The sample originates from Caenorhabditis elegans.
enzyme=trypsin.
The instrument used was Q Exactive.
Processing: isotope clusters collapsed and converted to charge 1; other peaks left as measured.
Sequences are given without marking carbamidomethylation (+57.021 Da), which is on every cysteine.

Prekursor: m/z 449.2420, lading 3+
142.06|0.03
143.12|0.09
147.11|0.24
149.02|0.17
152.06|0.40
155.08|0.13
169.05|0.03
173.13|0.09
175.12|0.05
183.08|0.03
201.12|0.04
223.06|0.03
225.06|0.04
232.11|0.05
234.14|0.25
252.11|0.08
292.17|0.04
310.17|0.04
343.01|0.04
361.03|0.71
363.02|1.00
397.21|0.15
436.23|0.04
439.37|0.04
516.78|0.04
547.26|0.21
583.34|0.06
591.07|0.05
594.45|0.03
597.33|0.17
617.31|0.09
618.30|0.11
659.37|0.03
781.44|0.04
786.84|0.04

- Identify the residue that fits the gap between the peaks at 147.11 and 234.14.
  With a residue mass of 87.03, serine (S) matches the gap of 87.03.

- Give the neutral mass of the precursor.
  The m/z less the proton mass (1.00728), all multiplied by 3, is 1344.704 Da.

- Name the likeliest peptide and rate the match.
  #1 EALNHAISLYSK: secure

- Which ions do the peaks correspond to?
  147.11: y1 | 183.08: b2-H2O | 234.14: y2 | 397.21: y3 | 436.23: int. ALNH | 516.78: y9²⁺ | 547.26: b5-H2O | 597.33: y5 | 618.30: b6-H2O | 781.44: y7

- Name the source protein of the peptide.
  Malonyl-CoA decarboxylase, mitochondrial (mlcd-1, Q20048), residues 68 to 79.